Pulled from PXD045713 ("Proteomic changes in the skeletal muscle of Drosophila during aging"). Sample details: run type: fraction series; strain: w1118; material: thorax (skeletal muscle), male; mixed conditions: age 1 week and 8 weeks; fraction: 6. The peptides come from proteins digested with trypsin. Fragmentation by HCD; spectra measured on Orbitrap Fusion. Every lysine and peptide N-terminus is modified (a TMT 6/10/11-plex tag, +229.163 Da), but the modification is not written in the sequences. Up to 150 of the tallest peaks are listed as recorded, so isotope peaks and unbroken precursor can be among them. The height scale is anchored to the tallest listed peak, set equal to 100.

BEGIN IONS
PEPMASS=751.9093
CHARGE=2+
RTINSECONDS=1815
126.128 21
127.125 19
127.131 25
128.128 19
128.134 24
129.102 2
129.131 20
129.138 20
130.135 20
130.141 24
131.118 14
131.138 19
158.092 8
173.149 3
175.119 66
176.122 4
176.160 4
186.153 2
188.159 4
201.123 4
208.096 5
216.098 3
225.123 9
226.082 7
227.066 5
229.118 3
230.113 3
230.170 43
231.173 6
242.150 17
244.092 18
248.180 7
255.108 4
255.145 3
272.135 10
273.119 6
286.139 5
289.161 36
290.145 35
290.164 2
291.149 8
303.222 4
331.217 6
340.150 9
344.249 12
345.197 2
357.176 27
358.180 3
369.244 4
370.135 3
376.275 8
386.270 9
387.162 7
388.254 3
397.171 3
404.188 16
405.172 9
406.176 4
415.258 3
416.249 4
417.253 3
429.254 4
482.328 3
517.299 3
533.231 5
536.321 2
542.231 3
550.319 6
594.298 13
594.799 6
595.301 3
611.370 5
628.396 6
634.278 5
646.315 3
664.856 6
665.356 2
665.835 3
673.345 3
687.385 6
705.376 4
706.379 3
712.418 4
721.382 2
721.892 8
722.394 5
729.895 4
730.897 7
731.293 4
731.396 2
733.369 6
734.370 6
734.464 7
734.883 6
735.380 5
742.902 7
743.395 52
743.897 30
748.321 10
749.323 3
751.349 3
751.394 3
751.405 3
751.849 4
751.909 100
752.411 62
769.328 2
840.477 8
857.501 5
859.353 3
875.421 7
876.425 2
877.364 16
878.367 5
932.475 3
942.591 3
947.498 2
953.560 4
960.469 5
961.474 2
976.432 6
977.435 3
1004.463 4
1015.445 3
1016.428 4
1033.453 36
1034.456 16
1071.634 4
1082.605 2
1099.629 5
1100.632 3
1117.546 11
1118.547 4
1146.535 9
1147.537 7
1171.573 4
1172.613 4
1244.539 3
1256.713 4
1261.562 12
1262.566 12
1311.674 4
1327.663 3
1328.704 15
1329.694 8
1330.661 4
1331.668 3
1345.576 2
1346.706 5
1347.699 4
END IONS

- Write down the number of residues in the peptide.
  It has 10 residues.

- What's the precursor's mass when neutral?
  1501.804 Da, where the mass equals 2 times (m/z − 1.00728).

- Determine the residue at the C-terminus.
  Arginine (R).

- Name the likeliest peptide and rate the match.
  RIETQLENDR
Assignment confidence: secure, 99%
Not ruled out: n/a

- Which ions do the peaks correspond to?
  {"751.909": "precursor++", "175.119": "y1", "752.411": "precursor++ iso1", "743.395": "precursor-NH3++", "230.170": "whole tag", "290.145": "y2", "743.897": "precursor-NH3++ iso1", "357.176": "internal-LEN", "127.131": "reporter", "130.141": "reporter", "128.134": "reporter", "126.128": "reporter", "129.131": "reporter", "129.138": "reporter", "130.135": "reporter", "127.125": "reporter", "131.138": "reporter", "128.128": "reporter", "404.188": "y3", "1328.704": "b9", "1117.546": "y9", "272.135": "y2-H2O", "386.270": "b1", "158.092": "y1-NH3", "291.149": "y2 iso1", "840.477": "b5-NH3", "742.902": "precursor-H2O++", "387.162": "y3-NH3", "875.421": "y7", "550.319": "b7++", "628.396": "b3", "273.119": "y2-NH3", "664.856": "b9++", "231.173": "whole tag iso1", "611.370": "b3-NH3", "1099.629": "b7", "533.231": "y4", "857.501": "b5", "1071.634": "a7", "1004.463": "y8", "1311.674": "b9-NH3", "712.418": "b4-NH3", "1118.547": "y9 iso1", "429.254": "b5++", "953.560": "b6-NH3", "176.122": "y1 iso1", "358.180": "internal-LEN iso1", "1100.632": "b7 iso1", "482.328": "b2-NH3", "646.315": "y5", "1082.605": "b7-NH3", "665.356": "b9++ iso1", "876.425": "y7 iso1"}

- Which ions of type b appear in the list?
  b1, b3, b5, b7 and b9.

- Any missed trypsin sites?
  1 missed, following R1.

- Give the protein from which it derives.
  RE19570p (Vps20-RA, E4NKK3), residues 42 to 51 (other genes whose proteins hold it: 1).

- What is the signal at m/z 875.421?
  Assignment for m/z 875.421: y7, i.e. the last 7 residues (TQLENDR), charge 1+.